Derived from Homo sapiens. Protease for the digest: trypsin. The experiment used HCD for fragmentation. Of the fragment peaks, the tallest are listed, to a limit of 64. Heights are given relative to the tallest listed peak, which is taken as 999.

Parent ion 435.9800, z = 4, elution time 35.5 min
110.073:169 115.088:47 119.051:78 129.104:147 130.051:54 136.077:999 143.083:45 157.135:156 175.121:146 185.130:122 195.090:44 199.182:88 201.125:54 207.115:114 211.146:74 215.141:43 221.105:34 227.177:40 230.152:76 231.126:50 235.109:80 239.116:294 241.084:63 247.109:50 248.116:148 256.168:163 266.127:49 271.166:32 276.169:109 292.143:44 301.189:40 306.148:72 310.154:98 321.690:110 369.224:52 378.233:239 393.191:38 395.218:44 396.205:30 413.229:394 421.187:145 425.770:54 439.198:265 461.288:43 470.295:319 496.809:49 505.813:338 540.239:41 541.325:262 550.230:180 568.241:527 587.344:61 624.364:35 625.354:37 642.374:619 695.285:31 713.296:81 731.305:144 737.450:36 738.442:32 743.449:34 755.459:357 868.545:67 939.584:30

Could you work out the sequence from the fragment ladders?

Precursor (4+) at m/z 435.9800: neutral mass 1739.891 Da.

y series (read from the C-terminus; start 19.018, water plus a proton):
y1 175.121: +156.103 = R
y2 276.169: +101.048 = T
y3 413.229: +137.060 = H
y4 541.325: +128.096 = K
y5 642.374: +101.049 = T
y6 755.459: +113.085 = L/I
y7 868.545: +113.086 = L/I
y8 939.584: +71.039 = A
Beyond the last y ion, up to the whole peptide (MH+): 801.31 = a stretch that the mass alone does not identify

b ladder as read from the N-terminus, with a proton (1.007) as the base:
b2 239.116: +238.109 = a gap that fits H + T (order open)
b3 310.154: +71.038 = A
b4 439.198: +129.044 = E
b5 568.241: +129.043 = E
b6 731.305: +163.064 = Y

b 731.305 plus y 939.584 differs from the neutral mass plus two protons by 71.02 = A

Putting the steps together: [238.109 Da]AEEYAALLTKHTR. This is not a full sequence. L = Leu or Ile.

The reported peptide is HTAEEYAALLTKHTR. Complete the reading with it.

HT weighs 238.107, for the gap of 238.109.
Whole peptide: calculated 1739.895 Da, measured 1739.891.

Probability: 0.90
Assigned peaks:
  110.07 imm H
  115.09 internal-AA-CO
  136.08 imm Y
  143.08 internal-AA
  157.14 internal-AL-CO
  175.12 y1
  185.13 internal-AL
  199.18 internal-LL-CO
  207.12 internal-YA-CO
  215.14 internal-LT
  221.11 b2-H2O
  227.18 internal-LL
  230.15 internal-TK
  235.11 internal-YA
  239.12 b2
  256.17 internal-AAL
  271.17 y4²⁺
  276.17 y2
  292.14 b3-H2O
  306.15 internal-YAA
  310.15 b3
  321.69 y5²⁺
  369.22 y6-H2O²⁺
  378.23 y6²⁺
  395.22 y3-H2O
  396.21 y3-NH3
  413.23 y3
  421.19 b4-H2O
  425.77 y7-H2O²⁺
  439.20 b4
  461.29 y8-H2O²⁺
  470.30 y8²⁺
  496.81 y9-H2O²⁺
  505.81 y9²⁺
  541.33 y4
  550.23 b5-H2O
  568.24 b5
  587.34 y10²⁺
  624.36 y5-H2O
  642.37 y5
  713.30 b6-H2O
  731.31 b6
  737.45 y6-H2O
  755.46 y6
  868.55 y7
  939.58 y8